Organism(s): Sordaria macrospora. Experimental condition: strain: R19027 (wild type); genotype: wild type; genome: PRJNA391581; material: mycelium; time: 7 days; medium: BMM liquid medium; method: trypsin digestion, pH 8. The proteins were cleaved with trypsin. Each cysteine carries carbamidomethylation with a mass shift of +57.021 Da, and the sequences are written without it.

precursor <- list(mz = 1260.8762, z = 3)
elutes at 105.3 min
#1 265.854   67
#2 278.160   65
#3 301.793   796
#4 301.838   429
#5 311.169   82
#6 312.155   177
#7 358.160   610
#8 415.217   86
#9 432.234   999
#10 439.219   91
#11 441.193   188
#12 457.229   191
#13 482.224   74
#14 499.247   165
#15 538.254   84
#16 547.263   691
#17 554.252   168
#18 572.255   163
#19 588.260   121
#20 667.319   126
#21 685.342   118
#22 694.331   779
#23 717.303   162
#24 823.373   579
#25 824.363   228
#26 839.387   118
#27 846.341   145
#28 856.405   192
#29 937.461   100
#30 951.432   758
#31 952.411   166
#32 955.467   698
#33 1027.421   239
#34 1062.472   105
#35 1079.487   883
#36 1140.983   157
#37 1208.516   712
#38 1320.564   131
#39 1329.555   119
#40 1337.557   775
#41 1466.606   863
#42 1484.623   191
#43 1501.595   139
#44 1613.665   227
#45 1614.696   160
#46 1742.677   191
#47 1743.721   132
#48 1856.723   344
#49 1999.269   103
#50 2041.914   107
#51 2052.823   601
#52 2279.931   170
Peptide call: DLEVDLGNVGMDDQPEPVDEFEEEQQEFDWAR
Estimated probability: 99%
Formula: C162H234N40O63S
Theoretical neutral mass: 3779.6057 Da
Mass error: +0.3 ppm
Share of listed intensity explained: 68%
Cleavages seen: 16 of 31
Peak annotations:
m/z 312.155: internal-PVD
m/z 358.160: b3
m/z 432.234: y3
m/z 439.219: b4-H2O
m/z 457.229: b4
m/z 538.254: internal-PEPVD
m/z 547.263: y4
m/z 554.252: b5-H2O
m/z 572.255: b5
m/z 667.319: b6-H2O
m/z 685.342: b6
m/z 694.331: y5
m/z 717.303: internal-PVDEFE
m/z 823.373: y6
m/z 839.387: b8-NH3
m/z 856.405: b8
m/z 937.461: b9-H2O
m/z 951.432: y7
m/z 955.467: b9
m/z 1062.472: y8-NH3
m/z 1079.487: y8
m/z 1208.516: y9
m/z 1320.564: y10-NH3
m/z 1337.557: y10
m/z 1466.606: y11
m/z 1484.623: b14-NH3
m/z 1613.665: y12